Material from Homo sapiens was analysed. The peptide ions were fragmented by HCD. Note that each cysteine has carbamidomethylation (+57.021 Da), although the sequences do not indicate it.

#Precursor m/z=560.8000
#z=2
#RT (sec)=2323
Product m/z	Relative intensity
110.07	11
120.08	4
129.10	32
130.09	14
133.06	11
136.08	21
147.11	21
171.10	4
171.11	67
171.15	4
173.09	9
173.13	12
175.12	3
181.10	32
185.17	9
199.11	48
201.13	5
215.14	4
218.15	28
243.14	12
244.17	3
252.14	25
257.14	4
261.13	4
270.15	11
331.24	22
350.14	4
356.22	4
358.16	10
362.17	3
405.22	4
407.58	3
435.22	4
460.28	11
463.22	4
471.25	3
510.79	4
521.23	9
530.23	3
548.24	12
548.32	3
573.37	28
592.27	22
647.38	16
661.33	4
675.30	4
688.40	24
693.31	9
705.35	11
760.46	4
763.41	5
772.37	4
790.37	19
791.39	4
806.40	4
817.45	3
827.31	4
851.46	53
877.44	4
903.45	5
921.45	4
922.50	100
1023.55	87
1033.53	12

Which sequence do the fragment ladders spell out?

The precursor's neutral mass is 1119.585 Da, given m/z 560.8000 and charge 2+.

From a start of water plus a proton (19.018), the y ions read from the C-terminal end:
y1 147.11: +128.09 = K
y2 218.15: +71.04 = A
y3 331.24: +113.09 = L/I
y4 460.28: +129.04 = E
y5 573.37: +113.09 = L/I
y6 688.40: +115.03 = D
y7 851.46: +163.06 = Y
y8 922.50: +71.04 = A
y9 1023.55: +101.05 = T
Final y -> MH+: 97.04 = P

b ladder, read from the N-terminal end, beginning with a proton (1.007):
b2 199.11: +198.10 = a mass that would fit P + T
b3 270.15: +71.04 = A
b5 548.24: +278.09 = a mass that would fit D + Y, or F + M, or M + M(+15.99)
b6 661.33: +113.09 = L/I
b7 790.37: +129.04 = E
b8 903.45: +113.08 = L/I
From the end of the b ladder to the whole peptide (MH+, less water): 199.13 = a mass that would fit A + K

With a calculated mass of 1119.581 Da, PTAYDLEIAK is the matched peptide. The masses do not tell L from I, so that choice is not read from the ladders.

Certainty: fairly high, 90%
Peak annotations: 147.11 (y1) | 218.15 (y2) | 331.24 (y3) | 460.28 (y4) | 573.37 (y5) | 688.40 (y6) | 851.46 (y7) | 922.50 (y8) | 1023.55 (y9) | 199.11 (b2) | 270.15 (b3) | 548.24 (b5) | 661.33 (b6) | 790.37 (b7) | 903.45 (b8) | 129.10 (y1-H2O) | 130.09 (y1-NH3) | 201.13 (y2-NH3) | 181.10 (b2-H2O) | 252.14 (b3-H2O) | 530.23 (b5-H2O) | 772.37 (b7-H2O) | 171.11 (a2) | 173.09 (int TA) | 215.14 (int LE-CO) | 243.14 (int LE) | 350.14 (int AYD) | 356.22 (int LEI) | 358.16 (int DLE) | 463.22 (int AYDL) | 521.23 (int YDLE) | 136.08 (Y immonium)